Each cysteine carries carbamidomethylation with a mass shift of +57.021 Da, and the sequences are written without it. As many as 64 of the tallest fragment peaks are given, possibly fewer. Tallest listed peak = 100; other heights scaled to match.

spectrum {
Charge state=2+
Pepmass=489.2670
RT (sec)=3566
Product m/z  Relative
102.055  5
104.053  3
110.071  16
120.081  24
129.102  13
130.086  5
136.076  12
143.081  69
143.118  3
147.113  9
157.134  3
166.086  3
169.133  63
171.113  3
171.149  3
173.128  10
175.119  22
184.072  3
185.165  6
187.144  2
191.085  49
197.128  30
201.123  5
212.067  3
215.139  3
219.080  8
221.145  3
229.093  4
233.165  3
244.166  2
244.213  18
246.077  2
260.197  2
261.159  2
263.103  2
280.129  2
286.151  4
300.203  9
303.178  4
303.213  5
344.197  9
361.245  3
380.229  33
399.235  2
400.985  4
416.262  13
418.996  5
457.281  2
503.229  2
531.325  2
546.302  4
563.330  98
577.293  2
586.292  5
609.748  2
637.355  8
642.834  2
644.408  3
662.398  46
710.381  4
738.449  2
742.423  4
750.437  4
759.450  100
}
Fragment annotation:
mz,ion
175.119,y1
303.178,y2
416.262,y3
563.330,y4
662.398,y5
759.450,y6
380.229,y6^2+
219.080,b2
286.151,y2-17
399.235,y3-17
546.302,y4-17
742.423,y6-17
191.085,a2
169.133,int. PV-28
197.128,int. PV
233.165,int. FL-28
261.159,int. FL
344.197,int. PVF
457.281,int. PVFL
104.053,imm M
120.081,imm F
Potential peptides:
* SMPVFLQR: high
Modifications: none | Monoisotopic mass: 976.5164 Da | Mass error: +3.1 ppm | Matched intensity: 66% | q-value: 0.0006

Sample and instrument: Source organism: Entamoeba histolytica HM-1:IMSS. Sample details: strain: HM-1:IMSS; material: trophozoites; genotype: empty vector (pEhEx-HA mock); treatment: DSP crosslinking; medium: BIS medium; extract: anti-HA co-immunoprecipitation eluate. The digesting enzyme was trypsin. MS instrument: Orbitrap Fusion Lumos.